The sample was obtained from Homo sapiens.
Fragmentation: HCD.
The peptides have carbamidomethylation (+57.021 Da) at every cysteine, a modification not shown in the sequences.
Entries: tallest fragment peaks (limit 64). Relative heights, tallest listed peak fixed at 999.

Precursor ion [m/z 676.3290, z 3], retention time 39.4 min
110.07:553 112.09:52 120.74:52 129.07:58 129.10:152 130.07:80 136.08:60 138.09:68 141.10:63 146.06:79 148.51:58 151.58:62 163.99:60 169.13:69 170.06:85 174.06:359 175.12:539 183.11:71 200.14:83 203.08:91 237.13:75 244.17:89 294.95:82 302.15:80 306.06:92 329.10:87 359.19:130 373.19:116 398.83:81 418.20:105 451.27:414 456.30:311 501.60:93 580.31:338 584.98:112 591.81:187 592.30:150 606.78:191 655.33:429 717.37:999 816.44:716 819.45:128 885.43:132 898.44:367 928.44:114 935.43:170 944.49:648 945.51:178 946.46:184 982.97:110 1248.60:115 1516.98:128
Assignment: M(ox)ESRPVETHQVHEYLR
Confidence in the match: 0.90
Mods: oxidation on M1; Formula: C86H135N27O28S; Monoisotopic mass: 2025.9691 Da; Cleavages seen: 7 of 15; Taxon: Homo sapiens; Precursor neutral mass: 2025.965 Da; Residues the ladder does not order: M1-E7, T8-H9, Y14-L15
Matched peaks: 175.12 = y1; 451.27 = y3; 580.31 = y4; 717.37 = y5; 359.19 = y5^2; 816.44 = y6; 944.49 = y7; 591.81 = y9^2; 110.07 = imm. H; 112.09 = imm. R-NH3; 136.08 = imm. Y